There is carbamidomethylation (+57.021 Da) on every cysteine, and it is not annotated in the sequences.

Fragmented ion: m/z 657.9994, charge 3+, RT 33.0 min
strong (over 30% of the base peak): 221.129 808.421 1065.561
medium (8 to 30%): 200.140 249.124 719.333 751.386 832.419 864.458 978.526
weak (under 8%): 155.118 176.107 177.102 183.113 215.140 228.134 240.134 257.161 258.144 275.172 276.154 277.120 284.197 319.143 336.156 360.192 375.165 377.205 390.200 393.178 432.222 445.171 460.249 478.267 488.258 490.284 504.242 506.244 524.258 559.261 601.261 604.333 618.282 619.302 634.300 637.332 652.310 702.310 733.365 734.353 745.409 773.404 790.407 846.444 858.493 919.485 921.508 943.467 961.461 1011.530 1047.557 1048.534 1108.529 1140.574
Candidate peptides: {"NIDAHTVLFEITNNDQK": "99%"}
PTMs: none | Error: +3.3 ppm | Intensity explained: 26% | Backbone bonds with an ion: 10 of 16 | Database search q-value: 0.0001 | Measured neutral mass: 1970.976 Da
Marked peaks: {"200.14": "a2+", "228.13": "b2+", "257.16": "y2-H2O+", "258.14": "y2-NH3+", "275.17": "y2+", "390.20": "y3+", "445.17": "internal TNND", "504.24": "y4+", "601.26": "y5-NH3+", "618.28": "y5+", "634.30": "b6-H2O+", "652.31": "b6+", "702.31": "y6-NH3+", "719.33": "y6+", "733.37": "b7-H2O+", "734.35": "b7-NH3+", "832.42": "y7+", "846.44": "b8-H2O+", "864.46": "b8+", "961.46": "y8+", "1011.53": "b9+", "1108.53": "y9+", "1140.57": "b10+"}

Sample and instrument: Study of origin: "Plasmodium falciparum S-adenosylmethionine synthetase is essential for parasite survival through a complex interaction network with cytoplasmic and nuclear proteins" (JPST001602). Sample conditions: organism: Plasmodium falciparum; strain: NF54; extract: streptavidin pull-down of biotinylated proteins; method: nanoLC-MS/MS Orbitrap Exploris 480 DDA positive mode. Proteins were cut into peptides with trypsin. Fragmentation type: HCD.